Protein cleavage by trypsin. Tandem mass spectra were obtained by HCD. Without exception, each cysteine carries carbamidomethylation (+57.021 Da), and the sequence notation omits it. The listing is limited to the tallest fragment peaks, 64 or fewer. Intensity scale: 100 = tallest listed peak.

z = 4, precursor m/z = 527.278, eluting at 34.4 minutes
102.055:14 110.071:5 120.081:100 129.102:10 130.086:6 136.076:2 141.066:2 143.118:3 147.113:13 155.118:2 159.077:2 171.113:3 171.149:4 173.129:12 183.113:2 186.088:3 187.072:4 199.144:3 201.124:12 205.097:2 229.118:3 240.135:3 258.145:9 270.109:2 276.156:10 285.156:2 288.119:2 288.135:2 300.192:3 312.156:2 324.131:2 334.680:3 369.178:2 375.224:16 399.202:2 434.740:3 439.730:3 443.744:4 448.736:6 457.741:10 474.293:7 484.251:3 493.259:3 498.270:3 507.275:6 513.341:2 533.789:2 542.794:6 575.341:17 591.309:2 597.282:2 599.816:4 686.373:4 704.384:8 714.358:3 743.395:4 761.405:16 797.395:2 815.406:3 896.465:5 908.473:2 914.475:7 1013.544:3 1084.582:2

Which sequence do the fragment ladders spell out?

For precursor m/z 527.278 and charge 4+: neutral mass 2105.083 Da.

y ladder from the C-terminus, baseline water + proton = 19.018:
y1 147.113: +128.095 = K
y2 276.156: +129.043 = E
y3 375.224: +99.068 = V
y4 474.293: +99.069 = V
y5 575.341: +101.048 = T
y6 704.384: +129.043 = E
y7 761.405: +57.021 = G
y8 908.473: +147.068 = F
Beyond the last y ion, up to the whole peptide (MH+): 1197.62 = a gap of unknown composition

b ladder, read from the N-terminal end, beginning with a proton (1.007):
b ion 187.072: +186.065 = a gap that fits W, or A + D, or E + G (order open)
b ion 324.131: +137.059 = H
b ion 714.358: +390.227 = a gap of unknown composition
b ion 815.406: +101.048 = T
b ion 914.475: +99.069 = V
b ion 1013.544: +99.069 = V
b ion 1084.582: +71.038 = A

Between the cleavages of b 1084.582 and y 908.473, by the precursor mass: 114.04 = N

The steps fix <gap 186.065>H<gap 390.227>TVVANFGETVVEK, where a mass stands for residues that they leave open.

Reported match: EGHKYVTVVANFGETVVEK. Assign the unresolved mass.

- EG: calculated 186.064, observed 186.065
- KYV: calculated 390.227, observed 390.227
Its calculated mass is 2105.079 Da, and the precursor gives 2105.083.

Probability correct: 99%
Annotated peaks: y1 = 147.113, y2 = 276.156, y3 = 375.224, y4 = 474.293, y5 = 575.341, y6 = 704.384, y7 = 761.405, y8 = 908.473, b2 = 187.072, b3 = 324.131, b6 = 714.358, b7 = 815.406, b8 = 914.475, b8^2 = 457.741, b9 = 1013.544, b9^2 = 507.275, b10 = 1084.582, b10^2 = 542.794, b11^2 = 599.816, y1-H2O = 129.102, y1-NH3 = 130.086, y2-H2O = 258.145, y6-H2O = 686.373, y7-H2O = 743.395, b5-H2O = 597.282, b7-H2O = 797.395, b7-H2O^2 = 399.202, b8-H2O = 896.465, b8-H2O^2 = 448.736, b9-H2O^2 = 498.270, b10-H2O^2 = 533.789, a1 = 102.055, a2 = 159.077, internal VA-CO = 143.118, internal VA = 171.113, internal VV-CO = 171.149, internal VT-CO = 173.129, internal VT-H2O = 183.113, internal AN = 186.088, internal VV = 199.144, internal VT = 201.124, internal FG = 205.097, internal VE = 229.118, internal GET-H2O = 270.109, internal VAN = 285.156, internal GET = 288.119, internal VTV = 300.192, H immonium = 110.071, F immonium = 120.081, Y immonium = 136.076